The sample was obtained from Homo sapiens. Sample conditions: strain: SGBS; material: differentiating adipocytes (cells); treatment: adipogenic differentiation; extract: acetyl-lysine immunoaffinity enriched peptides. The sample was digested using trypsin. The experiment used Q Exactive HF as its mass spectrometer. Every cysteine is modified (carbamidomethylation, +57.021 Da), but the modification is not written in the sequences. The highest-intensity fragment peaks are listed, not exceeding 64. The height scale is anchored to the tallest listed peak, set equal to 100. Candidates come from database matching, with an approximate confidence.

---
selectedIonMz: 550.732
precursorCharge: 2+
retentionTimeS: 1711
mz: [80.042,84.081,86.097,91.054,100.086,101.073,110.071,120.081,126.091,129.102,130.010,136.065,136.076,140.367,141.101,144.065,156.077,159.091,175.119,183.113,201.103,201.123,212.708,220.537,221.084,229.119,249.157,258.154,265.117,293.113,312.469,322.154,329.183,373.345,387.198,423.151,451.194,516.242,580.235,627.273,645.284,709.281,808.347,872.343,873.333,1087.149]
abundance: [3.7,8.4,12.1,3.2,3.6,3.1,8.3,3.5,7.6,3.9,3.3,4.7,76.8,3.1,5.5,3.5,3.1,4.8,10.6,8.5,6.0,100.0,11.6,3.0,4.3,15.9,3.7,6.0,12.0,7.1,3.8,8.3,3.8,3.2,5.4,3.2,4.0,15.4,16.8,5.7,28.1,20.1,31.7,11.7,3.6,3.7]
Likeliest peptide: DLYEEEM(+15.99)R, 99%
Elemental formula: C45H69N11O19S | Calculated monoisotopic mass: 1099.4492 Da | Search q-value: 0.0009
Peaks accounted for:
| m/z | ion |
|---|---|
| 86.10 | imm. L/I |
| 136.08 | imm. Y |
| 175.12 | y1 |
| 201.12 | a2 |
| 229.12 | b2 |
| 258.15 | y2-64 |
| 265.12 | int(YE-28) |
| 293.11 | int(YE) |
| 322.15 | y2 |
| 387.20 | y3-64 |
| 451.19 | y3 |
| 516.24 | y4-64 |
| 580.24 | y4 |
| 645.28 | y5-64 |
| 709.28 | y5 |
| 808.35 | y6-64 |
| 872.34 | y6 |